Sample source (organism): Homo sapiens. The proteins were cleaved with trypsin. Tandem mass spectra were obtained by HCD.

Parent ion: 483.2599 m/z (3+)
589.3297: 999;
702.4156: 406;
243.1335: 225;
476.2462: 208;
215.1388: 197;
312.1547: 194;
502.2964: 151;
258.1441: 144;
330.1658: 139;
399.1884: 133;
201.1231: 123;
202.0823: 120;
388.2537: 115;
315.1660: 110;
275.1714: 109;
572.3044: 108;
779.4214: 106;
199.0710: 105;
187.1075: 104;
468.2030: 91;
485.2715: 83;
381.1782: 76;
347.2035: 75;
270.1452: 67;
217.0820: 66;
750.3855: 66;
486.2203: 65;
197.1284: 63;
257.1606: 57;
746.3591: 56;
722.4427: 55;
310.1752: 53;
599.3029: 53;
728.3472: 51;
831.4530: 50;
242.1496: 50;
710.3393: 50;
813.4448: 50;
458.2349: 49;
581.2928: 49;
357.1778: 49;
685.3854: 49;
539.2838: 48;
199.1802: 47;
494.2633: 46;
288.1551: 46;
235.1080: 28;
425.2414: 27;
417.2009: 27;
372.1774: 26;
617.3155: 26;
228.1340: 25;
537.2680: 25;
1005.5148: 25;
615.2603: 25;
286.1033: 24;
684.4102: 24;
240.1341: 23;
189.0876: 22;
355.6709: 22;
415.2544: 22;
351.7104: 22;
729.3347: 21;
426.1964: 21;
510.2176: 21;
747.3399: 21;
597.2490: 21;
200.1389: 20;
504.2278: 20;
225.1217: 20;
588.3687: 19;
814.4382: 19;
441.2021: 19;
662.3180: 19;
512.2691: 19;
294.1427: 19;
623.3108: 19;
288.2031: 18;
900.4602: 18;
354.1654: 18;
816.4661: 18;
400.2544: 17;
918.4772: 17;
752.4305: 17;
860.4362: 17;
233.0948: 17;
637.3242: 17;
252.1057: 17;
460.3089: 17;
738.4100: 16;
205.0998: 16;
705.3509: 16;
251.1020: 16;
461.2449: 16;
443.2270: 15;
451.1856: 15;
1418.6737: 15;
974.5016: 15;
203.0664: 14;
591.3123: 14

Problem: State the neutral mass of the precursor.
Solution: From (m/z − 1.00728) × 3 we get 1446.758 Da.

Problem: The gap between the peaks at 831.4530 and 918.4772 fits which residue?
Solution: The distance between the peaks is 87.0242, which fits the residue mass of serine (S), 87.0320.

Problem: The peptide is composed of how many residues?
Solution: 13 residues long.

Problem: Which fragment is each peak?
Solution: y2 at 275.1714 | y3 at 388.2537 | y4 at 502.2964 | y5 at 589.3297 | y6 at 702.4156 | y6^2 at 351.7104 | y7 at 831.4530 | y8 at 918.4772 | y9 at 1005.5148 | b2 at 243.1335 | b3 at 330.1658 | b6 at 617.3155 | b7 at 746.3591 | y2-18 at 257.1606 | y2-17 at 258.1441 | y4-17 at 485.2715 | y5-17 at 572.3044 | y6-18 at 684.4102 | y6-17 at 685.3854 | y7-18 at 813.4448 | y7-17 at 814.4382 | y9-18^2 at 494.2633 | b2-18 at 225.1217 | b3-18 at 312.1547 | b4-18 at 425.2414 | b5-18 at 512.2691 | b6-18 at 599.3029 | b7-18 at 728.3472 | b7-17 at 729.3347 | a2 at 215.1388 | int ES-28 at 189.0876 | int ES-18 at 199.0710 | int NL-28 at 200.1389 | int SL at 201.1231 | int SN at 202.0823 | int ES at 217.0820 | int NL at 228.1340 | int LQ at 242.1496 | int SLS-18 at 270.1452 | int SLS at 288.1551 | int LSN at 315.1660 | int ESLS at 417.2009 | int SNLQ at 443.2270

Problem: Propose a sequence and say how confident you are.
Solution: IESLSSQ(deam)LSNLQK (near certain)

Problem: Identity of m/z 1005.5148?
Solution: The peak at m/z 1005.5148 is y9: the last 9 residues (SSQLSNLQK), charge 1+.

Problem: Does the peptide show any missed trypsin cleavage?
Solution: The peptide contains none.

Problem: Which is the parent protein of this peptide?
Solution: Lamin-B1 (LMNB1, P20700), residues 300 to 312.

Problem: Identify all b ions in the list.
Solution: b2, b3, b6 and b7.